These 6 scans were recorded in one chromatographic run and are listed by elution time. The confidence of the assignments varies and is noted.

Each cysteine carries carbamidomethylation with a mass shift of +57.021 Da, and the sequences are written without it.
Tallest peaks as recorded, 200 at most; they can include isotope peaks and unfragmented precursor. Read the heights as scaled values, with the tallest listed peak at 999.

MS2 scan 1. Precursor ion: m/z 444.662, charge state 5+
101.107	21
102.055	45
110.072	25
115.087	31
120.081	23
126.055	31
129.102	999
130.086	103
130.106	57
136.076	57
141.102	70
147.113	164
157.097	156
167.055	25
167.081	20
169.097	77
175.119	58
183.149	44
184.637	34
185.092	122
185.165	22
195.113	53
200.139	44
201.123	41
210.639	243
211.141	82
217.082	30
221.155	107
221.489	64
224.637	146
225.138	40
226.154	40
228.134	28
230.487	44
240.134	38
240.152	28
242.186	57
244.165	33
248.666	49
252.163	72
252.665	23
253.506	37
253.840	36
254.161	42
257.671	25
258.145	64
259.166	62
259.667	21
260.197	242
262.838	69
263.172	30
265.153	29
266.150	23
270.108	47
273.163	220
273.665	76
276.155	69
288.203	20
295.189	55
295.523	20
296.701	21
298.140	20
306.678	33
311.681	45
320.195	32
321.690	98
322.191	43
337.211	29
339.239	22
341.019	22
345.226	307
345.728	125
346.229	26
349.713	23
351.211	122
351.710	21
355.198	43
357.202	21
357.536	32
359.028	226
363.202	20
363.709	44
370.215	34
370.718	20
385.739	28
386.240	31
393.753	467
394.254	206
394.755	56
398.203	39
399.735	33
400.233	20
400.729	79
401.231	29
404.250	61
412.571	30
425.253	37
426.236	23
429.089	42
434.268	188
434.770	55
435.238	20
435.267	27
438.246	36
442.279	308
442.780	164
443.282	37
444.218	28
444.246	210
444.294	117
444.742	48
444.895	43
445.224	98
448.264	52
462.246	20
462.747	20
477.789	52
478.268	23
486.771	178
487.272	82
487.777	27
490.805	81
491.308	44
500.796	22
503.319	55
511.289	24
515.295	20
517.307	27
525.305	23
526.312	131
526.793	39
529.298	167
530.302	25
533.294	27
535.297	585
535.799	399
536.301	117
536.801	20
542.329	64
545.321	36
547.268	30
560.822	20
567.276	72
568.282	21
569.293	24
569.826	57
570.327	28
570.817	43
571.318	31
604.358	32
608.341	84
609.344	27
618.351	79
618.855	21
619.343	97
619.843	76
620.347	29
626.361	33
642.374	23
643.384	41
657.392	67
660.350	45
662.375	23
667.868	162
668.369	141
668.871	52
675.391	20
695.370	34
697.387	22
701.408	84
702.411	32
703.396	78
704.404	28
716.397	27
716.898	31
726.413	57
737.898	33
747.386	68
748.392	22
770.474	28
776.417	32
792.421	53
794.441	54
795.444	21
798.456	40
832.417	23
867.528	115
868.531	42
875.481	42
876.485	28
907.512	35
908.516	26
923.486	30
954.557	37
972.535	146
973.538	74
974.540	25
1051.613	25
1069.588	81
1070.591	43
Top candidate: LKPRPPPPPPAPPKEDVKEK as its M+2 isotope (confidence 99%)
Modified residues: none; Matched intensity: 52%; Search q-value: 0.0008; Measured neutral mass: 2218.274 Da (M+2 peak); Order taken from the database: L1-K2, R4-P5
Peaks accounted for: y1-H2O at 129.102; y9²⁺ at 535.297; b7²⁺ at 393.753; y9²⁺ 13C at 535.799; b8²⁺ at 442.279; b6²⁺ at 345.226; b7²⁺ 13C at 394.254; y8²⁺ at 486.771; b8²⁺ 13C at 442.780; y1 at 147.113; y12²⁺ at 667.868; y8 at 972.535; y12²⁺ 13C at 668.369; b6²⁺ 13C at 345.728; internal-PRP at 351.211; y9²⁺ 13C2 at 536.301; y1-NH3 at 130.086; y11²⁺ at 619.343; y8²⁺ 13C at 487.272; b9²⁺ at 490.805; y9 at 1069.588; y5 at 618.351; y11²⁺ 13C at 619.843; y8 13C at 973.538; y4²⁺ at 252.163; internal-PPKED at 567.276; y2 at 276.155; b7³⁺ at 262.838; y6 at 747.386; y2-H2O at 258.145; y3 at 404.250; b2 at 242.186; y1-H2O 13C at 130.106; b7²⁺ 13C2 at 394.755; b8³⁺ at 295.189; y4 at 503.319; internal-PRPP at 448.264; y12²⁺ 13C2 at 668.871; imm E at 102.055; b9²⁺ 13C at 491.308; b6³⁺ at 230.487; internal-PKE at 355.198; y9 13C at 1070.591; y10²⁺ at 570.817; y7 at 875.481; b8²⁺ 13C2 at 443.282; internal-PRPPP at 545.321; y7²⁺ at 438.246; b17²⁺ at 907.512; y9³⁺ 13C at 357.536; y13²⁺ 13C at 716.898; y10²⁺ 13C at 571.318; y3-H2O at 386.240; b7³⁺ 13C at 263.172; y11²⁺ 13C2 at 620.347; y7 13C at 876.485; y8²⁺ 13C2 at 487.777; y13²⁺ at 716.397; b6²⁺ 13C2 at 346.229; y8 13C2 at 974.540; internal-PKEDV at 569.293; y4²⁺ 13C at 252.665; internal-PRPPPP at 642.374; internal-PPA at 266.150; y6 13C at 748.392; internal-PKEDVK at 697.387; b3 at 339.239; imm K at 101.107; y9³⁺ at 357.202; b5²⁺ at 296.701; internal-PPKED 13C at 568.282; b8³⁺ 13C at 295.523; internal-PPPA at 363.202; y9²⁺ 13C3 at 536.801

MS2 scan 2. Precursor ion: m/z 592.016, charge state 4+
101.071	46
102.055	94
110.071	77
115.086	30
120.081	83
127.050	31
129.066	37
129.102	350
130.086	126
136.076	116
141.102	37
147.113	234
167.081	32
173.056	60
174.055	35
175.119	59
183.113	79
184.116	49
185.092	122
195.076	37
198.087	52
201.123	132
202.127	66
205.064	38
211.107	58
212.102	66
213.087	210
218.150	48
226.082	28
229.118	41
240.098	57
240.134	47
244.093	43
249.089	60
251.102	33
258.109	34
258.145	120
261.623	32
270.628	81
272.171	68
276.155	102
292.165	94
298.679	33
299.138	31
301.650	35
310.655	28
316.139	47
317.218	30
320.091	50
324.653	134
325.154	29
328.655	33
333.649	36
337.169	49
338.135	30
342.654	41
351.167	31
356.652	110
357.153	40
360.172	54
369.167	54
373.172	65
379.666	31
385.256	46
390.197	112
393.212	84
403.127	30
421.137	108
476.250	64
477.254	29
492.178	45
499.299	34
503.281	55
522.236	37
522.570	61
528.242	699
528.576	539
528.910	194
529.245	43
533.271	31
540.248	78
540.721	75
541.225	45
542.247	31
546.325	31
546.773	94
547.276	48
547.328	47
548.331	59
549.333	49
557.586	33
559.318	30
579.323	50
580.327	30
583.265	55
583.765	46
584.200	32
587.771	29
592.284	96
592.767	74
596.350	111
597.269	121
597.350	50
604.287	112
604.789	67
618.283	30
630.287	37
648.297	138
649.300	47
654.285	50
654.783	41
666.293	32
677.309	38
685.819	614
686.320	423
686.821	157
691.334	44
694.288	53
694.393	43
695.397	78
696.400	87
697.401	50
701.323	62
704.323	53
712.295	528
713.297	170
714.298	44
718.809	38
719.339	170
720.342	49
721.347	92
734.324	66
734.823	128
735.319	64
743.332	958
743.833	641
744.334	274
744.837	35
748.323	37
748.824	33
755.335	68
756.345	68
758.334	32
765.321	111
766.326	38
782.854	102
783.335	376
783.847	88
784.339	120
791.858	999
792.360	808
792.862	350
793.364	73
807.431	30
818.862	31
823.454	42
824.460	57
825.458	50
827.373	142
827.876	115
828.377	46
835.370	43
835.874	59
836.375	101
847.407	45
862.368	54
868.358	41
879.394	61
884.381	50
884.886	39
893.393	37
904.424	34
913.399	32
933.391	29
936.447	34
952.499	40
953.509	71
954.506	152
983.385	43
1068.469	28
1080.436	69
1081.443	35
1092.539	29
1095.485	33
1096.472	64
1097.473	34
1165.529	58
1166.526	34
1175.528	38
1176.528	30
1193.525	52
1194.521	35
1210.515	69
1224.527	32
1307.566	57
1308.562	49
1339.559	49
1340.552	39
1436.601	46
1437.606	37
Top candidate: KYTM(+15.99)GDAPDYDRSQW(+31.99)LNEK (confidence 90%)
Modified residues: oxidation on M4 and dioxidation on W15; Matched intensity: 69%; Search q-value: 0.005; Measured neutral mass: 2364.035 Da; Order taken from the database: K1-Y2, S13-Q14
Peaks accounted for: y12²⁺ at 791.858; y11²⁺ at 743.332; y12²⁺ 13C at 792.360; y12³⁺ at 528.242; y11²⁺ 13C at 743.833; y10²⁺ at 685.819; y12³⁺ 13C at 528.576; b6 at 712.295; y10²⁺ 13C at 686.320; b7 at 783.335; y1-H2O at 129.102; y12²⁺ 13C2 at 792.862; y11²⁺ 13C2 at 744.334; y1 at 147.113; internal-PD at 213.087; y12³⁺ 13C2 at 528.910; b6 13C at 713.297; b7-CH4SO at 719.339; y10²⁺ 13C2 at 686.821; y13²⁺ at 827.373; b6-CH4SO at 648.297; y11-NH3²⁺ at 734.823; y1-NH3 at 130.086; internal-PD-CO at 185.092; b5 at 597.269; y2-H2O at 258.145; b7 13C at 784.339; imm Y at 136.076; y13²⁺ 13C at 827.876; y9²⁺ at 604.287; y3 at 390.197; b7-H2O at 765.321; b6²⁺ at 356.652; internal-TM(+15.99)GD at 421.137; y2 at 276.155; y12-H2O²⁺ at 782.854; b2 at 292.165; y8²⁺ at 546.773; imm E at 102.055; y5 at 721.347; b3 at 393.212; b4²⁺ at 270.628; b4 at 540.248; y12²⁺ 13C3 at 793.364; a7 at 755.335; y9²⁺ 13C at 604.789; y11-H2O²⁺ at 734.324; y3-NH3 at 373.172; y11-NH3²⁺ 13C at 735.319; b4-CH4SO at 476.250; internal-GD at 173.056; internal-TM(+15.99) at 249.089; y4 at 503.281; b8-H2O at 862.368; y5-NH3 at 704.323; b6-H2O at 694.288; internal-M(+15.99)GD at 320.091; b7-CH4SO 13C at 720.342; y8²⁺ 13C at 547.276; b6-CH4SO 13C at 649.300; y13²⁺ 13C2 at 828.377; imm Q at 101.071; b6 13C2 at 714.298; y12³⁺ 13C3 at 529.245; internal-NE at 244.093; b6²⁺ 13C at 357.153; y10-NH3²⁺ at 677.309; internal-M(+15.99)G at 205.064; b7-H2O 13C at 766.326; b4-H2O at 522.236; y11²⁺ 13C3 at 744.837; y7 at 936.447; b4-H2O²⁺ at 261.623; y15²⁺ at 913.399; b5²⁺ at 299.138; y13-NH3²⁺ at 818.862; b5-CH4SO at 533.271; y8 at 1092.539; b4-CH4SO 13C at 477.254; internal-NE-H2O at 226.082

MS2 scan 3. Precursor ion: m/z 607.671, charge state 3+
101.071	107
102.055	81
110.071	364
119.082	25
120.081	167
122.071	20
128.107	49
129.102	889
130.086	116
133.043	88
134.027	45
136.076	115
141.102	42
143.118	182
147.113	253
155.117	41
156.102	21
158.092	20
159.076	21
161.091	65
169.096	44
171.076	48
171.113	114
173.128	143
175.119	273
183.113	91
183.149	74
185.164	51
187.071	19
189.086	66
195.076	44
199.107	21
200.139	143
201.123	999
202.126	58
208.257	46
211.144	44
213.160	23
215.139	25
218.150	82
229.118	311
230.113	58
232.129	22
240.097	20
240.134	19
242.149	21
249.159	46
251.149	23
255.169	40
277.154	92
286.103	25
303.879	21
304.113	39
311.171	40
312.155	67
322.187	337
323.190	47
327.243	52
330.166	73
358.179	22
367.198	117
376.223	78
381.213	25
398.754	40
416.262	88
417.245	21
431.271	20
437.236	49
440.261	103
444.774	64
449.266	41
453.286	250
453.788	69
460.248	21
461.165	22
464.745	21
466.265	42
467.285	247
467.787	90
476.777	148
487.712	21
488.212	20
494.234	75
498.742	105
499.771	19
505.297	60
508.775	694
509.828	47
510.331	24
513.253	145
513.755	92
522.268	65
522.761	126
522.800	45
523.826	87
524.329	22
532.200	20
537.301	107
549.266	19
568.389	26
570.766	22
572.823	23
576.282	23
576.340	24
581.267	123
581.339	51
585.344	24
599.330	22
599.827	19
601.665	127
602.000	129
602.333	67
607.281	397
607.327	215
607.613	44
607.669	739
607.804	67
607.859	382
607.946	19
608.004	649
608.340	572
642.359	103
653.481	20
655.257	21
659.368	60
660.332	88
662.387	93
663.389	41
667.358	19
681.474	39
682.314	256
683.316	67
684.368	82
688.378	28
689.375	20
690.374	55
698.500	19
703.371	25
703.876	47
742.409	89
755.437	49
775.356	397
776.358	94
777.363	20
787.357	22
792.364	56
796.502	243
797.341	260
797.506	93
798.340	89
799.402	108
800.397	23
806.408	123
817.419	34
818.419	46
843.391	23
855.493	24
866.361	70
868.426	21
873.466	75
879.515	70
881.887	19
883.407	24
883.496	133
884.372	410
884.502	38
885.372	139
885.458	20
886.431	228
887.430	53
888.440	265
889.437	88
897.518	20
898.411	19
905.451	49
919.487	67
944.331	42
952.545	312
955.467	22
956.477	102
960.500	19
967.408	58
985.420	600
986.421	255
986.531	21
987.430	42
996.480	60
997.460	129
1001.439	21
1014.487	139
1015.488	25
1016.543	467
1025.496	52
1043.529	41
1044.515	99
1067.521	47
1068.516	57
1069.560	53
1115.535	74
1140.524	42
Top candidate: RKVLAIDHLN(+0.98)EDQLR (confidence 75%) / something else (confidence 25%)
Measured neutral mass: 1819.991 Da
Peaks accounted for: parent³⁺ at 607.669; y6 at 775.356; imm H at 110.071; y1 at 175.119; y7 at 888.440; b8²⁺ at 467.285; b7 at 796.502; y8²⁺ at 513.253; parent-H2O³⁺ 13C at 602.000; parent-H2O³⁺ at 601.665; imm Q at 101.071; y6 13C at 776.358; b7 13C at 797.506; y8²⁺ 13C at 513.755; b8²⁺ 13C at 467.787; y5 at 660.332; y7 13C at 889.437; y3 at 416.262; b9²⁺ at 523.826; imm E at 102.055; parent-H2O³⁺ 13C2 at 602.333; y8 at 1025.496; b10²⁺ at 581.339; y9 at 1140.524; b7²⁺ at 398.754; b6 at 681.474; b5 at 568.389; b12²⁺ at 703.371; b10-NH3²⁺ at 572.823; y9²⁺ at 570.766; b9²⁺ 13C at 524.329; a6 at 653.481; y1-NH3 at 158.092; y6 13C2 at 777.363

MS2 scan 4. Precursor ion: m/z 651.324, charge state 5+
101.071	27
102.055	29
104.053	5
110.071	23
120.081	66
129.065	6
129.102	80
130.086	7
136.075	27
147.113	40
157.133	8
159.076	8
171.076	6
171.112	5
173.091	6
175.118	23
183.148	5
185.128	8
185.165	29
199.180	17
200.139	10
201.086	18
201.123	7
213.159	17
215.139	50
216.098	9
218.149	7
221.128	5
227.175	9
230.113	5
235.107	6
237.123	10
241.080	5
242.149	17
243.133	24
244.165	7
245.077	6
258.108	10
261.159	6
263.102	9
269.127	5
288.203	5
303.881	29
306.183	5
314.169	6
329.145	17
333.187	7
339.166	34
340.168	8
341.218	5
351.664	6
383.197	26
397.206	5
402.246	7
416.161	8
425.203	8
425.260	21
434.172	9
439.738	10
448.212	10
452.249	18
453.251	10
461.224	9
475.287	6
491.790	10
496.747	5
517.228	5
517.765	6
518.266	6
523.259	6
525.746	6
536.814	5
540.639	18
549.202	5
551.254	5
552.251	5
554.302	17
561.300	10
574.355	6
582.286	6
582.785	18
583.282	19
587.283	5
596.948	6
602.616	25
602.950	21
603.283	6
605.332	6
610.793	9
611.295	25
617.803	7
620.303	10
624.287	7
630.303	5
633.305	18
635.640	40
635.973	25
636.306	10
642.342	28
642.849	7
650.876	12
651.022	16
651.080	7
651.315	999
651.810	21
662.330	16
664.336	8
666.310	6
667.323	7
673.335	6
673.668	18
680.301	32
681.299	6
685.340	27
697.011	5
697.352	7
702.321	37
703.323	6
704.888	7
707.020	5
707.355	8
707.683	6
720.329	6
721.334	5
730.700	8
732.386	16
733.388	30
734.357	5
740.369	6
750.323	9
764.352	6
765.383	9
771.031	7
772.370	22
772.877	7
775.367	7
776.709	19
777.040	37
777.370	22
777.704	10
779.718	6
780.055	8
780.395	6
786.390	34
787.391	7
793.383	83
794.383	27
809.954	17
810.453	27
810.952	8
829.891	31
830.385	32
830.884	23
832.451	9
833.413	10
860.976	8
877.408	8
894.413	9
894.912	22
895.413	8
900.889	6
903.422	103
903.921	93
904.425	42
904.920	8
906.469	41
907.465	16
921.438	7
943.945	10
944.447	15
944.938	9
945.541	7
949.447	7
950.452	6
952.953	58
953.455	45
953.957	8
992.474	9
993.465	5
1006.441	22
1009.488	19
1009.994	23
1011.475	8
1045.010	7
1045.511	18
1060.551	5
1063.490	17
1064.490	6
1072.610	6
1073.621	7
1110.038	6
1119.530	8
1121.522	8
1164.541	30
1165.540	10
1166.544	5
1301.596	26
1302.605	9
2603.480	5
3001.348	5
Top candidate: LEGDHQLIQEALVFDNKHTNYTMEHIR as its M+1 isotope (confidence 99%)
Modified residues: none; Matched intensity: 42%; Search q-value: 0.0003; Measured neutral mass: 3251.584 Da (M+1 peak); Order taken from the database: L1-E2, G3-Q6, N16-K17
Peaks accounted for: y14²⁺ at 903.422; y14²⁺ 13C at 903.921; b7 at 793.383; imm F at 120.081; y15²⁺ at 952.953; a2 at 215.139; y15²⁺ 13C at 953.455; y14²⁺ 13C2 at 904.425; b8 at 906.469; y15³⁺ at 635.640; y6 at 786.390; b6 at 680.301; y13²⁺ at 829.891; y9 at 1164.541; internal-LV-CO at 185.165; imm E at 102.055; imm Y at 136.075; b7 13C at 794.383; imm Q at 101.071; y5 at 685.340; y10 at 1301.596; y14³⁺ at 602.616; y15³⁺ 13C at 635.973; b2 at 243.133; y1 at 175.118; y16²⁺ 13C at 1009.994; imm H at 110.071; y12²⁺ at 772.370; y14-NH3²⁺ at 894.912; y14³⁺ 13C at 602.950; y3 at 425.260; b10²⁺ 13C2 at 583.282; y16²⁺ at 1009.488; b10²⁺ 13C at 582.785; internal-EA at 201.086; y17²⁺ 13C at 1045.511; y16³⁺ 13C at 673.668; internal-QL at 242.149; internal-LV at 213.159; internal-LI-CO at 199.180; y4 at 554.302; internal-QEA at 329.145; y8 at 1063.490; b8 13C at 907.465; y15-NH3²⁺ at 944.447; y15³⁺ 13C2 at 636.306; y9 13C at 1165.540; internal-QE at 258.108; y15-H2O²⁺ at 943.945; y14-H2O²⁺ at 894.413; y10 13C at 1302.605; internal-LI at 227.175; a7 at 765.383; internal-FD at 263.102; internal-TN at 216.098; y14²⁺ 13C3 at 904.920; y14-NH3²⁺ 13C at 895.413; y15²⁺ 13C2 at 953.957; internal-AL-CO at 157.133; internal-AL at 185.128; y6 13C at 787.391; y7 at 949.447; b11²⁺ at 617.803; y17²⁺ at 1045.010; y5-H2O at 667.323; y12²⁺ 13C at 772.877; b7-H2O at 775.367; internal-EA-CO at 173.091; y8 13C at 1064.490; b9²⁺ 13C at 518.266; b9²⁺ at 517.765; y16³⁺ at 673.335; b10²⁺ at 582.286; internal-FD-CO at 235.107; internal-EAL at 314.169; b6 13C at 681.299; y7 13C at 950.452; y14³⁺ 13C2 at 603.283; y2 at 288.203; y9 13C2 at 1166.544; imm M at 104.053; y17³⁺ at 697.011; internal-QE-CO at 230.113

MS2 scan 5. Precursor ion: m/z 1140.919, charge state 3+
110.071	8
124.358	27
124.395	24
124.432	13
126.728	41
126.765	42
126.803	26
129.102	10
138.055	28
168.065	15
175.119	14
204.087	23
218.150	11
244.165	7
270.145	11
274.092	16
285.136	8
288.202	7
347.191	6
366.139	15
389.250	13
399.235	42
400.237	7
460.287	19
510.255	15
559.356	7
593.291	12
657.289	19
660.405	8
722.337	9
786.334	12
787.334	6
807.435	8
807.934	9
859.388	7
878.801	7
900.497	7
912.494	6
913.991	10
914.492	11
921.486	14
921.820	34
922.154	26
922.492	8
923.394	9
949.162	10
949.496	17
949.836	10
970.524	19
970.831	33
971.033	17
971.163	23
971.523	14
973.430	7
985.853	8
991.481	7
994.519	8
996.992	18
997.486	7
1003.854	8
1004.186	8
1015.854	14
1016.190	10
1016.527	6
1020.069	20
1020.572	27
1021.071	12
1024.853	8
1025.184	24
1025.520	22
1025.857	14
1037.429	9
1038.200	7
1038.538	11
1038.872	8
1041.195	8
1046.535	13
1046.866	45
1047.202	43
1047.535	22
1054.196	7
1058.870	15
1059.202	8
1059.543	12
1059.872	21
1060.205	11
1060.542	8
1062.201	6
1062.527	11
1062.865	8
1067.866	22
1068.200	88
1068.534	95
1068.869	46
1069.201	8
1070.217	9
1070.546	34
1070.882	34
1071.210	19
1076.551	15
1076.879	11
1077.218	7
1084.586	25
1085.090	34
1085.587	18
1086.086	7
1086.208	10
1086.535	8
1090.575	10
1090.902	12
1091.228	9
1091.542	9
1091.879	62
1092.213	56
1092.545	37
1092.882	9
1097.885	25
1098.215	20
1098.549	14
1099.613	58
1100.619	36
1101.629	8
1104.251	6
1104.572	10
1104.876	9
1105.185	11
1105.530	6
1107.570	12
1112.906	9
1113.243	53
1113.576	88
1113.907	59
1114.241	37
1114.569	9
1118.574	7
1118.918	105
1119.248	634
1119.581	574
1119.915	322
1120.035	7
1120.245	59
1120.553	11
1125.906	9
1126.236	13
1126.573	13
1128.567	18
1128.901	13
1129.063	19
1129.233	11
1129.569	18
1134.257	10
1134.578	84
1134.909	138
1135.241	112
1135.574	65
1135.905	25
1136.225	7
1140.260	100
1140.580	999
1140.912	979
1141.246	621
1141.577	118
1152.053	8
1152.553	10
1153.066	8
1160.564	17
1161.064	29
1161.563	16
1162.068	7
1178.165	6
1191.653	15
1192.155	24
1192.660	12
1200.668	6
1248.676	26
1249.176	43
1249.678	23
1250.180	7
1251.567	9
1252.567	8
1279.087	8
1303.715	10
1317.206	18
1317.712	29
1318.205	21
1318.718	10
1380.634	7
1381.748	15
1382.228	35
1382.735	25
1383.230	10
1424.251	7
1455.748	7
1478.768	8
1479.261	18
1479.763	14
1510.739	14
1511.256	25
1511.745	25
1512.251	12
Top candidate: LERPVIYIDQTRENVLVETLNHEM(+15.99)YEAK as its M+2 isotope (confidence 90%)
Modified residues: oxidation on M24; Matched intensity: 36%; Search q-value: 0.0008; Measured neutral mass: 3419.735 Da (M+2 peak); Order taken from the database: L1-E2, P4-D9, Q10-E13, N14-V15, T19-L20, A27-K28
Peaks accounted for: parent-CH4SO³⁺ 13C at 1119.248; parent-CH4SO³⁺ 13C2 at 1119.581; parent-CH4SO³⁺ 13C3 at 1119.915; parent-NH3³⁺ 13C at 1134.909; parent-NH3³⁺ 13C2 at 1135.241; parent-CH4SO³⁺ at 1118.918; parent-NH3³⁺ at 1134.578; parent-NH3³⁺ 13C3 at 1135.574; b9 at 1099.613; b21²⁺ 13C at 1249.176; b3 at 399.235; b9 13C at 1100.619; b18²⁺ 13C at 1085.090; y19²⁺ 13C at 1161.064; b22²⁺ 13C at 1317.712; b17²⁺ 13C at 1020.572; b21²⁺ at 1248.676; b18²⁺ at 1084.586; b20²⁺ 13C at 1192.155; b21²⁺ 13C2 at 1249.678; y26³⁺ 13C at 1059.872; b22²⁺ 13C2 at 1318.205; b17²⁺ at 1020.069; y19-CH4SO²⁺ 13C at 1129.063; b16²⁺ at 970.524; y5 at 657.289; b22²⁺ at 1317.206; y19-CH4SO²⁺ at 1128.567; y19-CH4SO²⁺ 13C2 at 1129.569; b18²⁺ 13C2 at 1085.587; b16²⁺ 13C at 971.033; y19²⁺ at 1160.564; y19²⁺ 13C2 at 1161.563; y4 at 510.255; b20²⁺ at 1191.653; b17²⁺ 13C2 at 1021.071; y6 at 786.334; y26³⁺ at 1059.543; b20²⁺ 13C2 at 1192.660; y5-CH4SO at 593.291; y2 at 218.150; b15²⁺ 13C at 914.492; y26³⁺ 13C2 at 1060.205; y19-NH3²⁺ 13C at 1152.553; b22²⁺ 13C3 at 1318.718; b15²⁺ at 913.991; y1-H2O at 129.102; b13²⁺ 13C at 807.934; y7 at 923.394; y8 at 1037.429; y10 at 1251.567; y6-CH4SO at 722.337; imm H at 110.071; b13²⁺ at 807.435; y10 13C at 1252.567; y26³⁺ 13C3 at 1060.542; y19-NH3²⁺ at 1152.053; b9 13C2 at 1101.629; b3 13C at 400.237; y7-CH4SO at 859.388; b18²⁺ 13C3 at 1086.086; b21²⁺ 13C3 at 1250.180; y19²⁺ 13C3 at 1162.068; y8-CH4SO at 973.430; y6 13C at 787.334; y3 at 347.191

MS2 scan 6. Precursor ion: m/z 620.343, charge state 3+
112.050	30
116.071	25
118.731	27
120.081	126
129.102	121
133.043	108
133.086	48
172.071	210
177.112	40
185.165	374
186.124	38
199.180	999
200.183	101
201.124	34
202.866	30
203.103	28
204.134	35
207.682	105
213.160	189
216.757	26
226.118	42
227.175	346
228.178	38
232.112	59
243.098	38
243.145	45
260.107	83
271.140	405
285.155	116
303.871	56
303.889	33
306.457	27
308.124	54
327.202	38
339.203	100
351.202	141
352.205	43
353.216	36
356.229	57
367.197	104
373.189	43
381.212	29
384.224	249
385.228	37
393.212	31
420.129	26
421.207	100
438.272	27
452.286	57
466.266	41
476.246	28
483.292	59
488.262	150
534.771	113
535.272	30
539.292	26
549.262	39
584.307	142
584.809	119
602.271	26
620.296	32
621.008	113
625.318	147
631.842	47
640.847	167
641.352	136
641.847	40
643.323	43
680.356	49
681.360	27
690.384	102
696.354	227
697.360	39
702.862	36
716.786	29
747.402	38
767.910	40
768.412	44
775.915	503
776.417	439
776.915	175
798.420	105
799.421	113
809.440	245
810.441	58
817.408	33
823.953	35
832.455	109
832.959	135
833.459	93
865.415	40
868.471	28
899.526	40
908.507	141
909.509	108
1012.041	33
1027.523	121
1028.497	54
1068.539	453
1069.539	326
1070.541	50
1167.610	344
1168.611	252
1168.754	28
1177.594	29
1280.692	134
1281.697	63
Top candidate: no confident match
Measured neutral mass: 1858.007 Da

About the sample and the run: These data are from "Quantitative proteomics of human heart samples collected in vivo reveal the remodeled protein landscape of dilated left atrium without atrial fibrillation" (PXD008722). The sample under study is from Homo sapiens. Sample details: material: right atrium biopsy; clinical group: mitral valve regurgitation; fraction: 8. The proteins underwent trypsin digestion. Mass spectrometer Q Exactive, fragmentation HCD.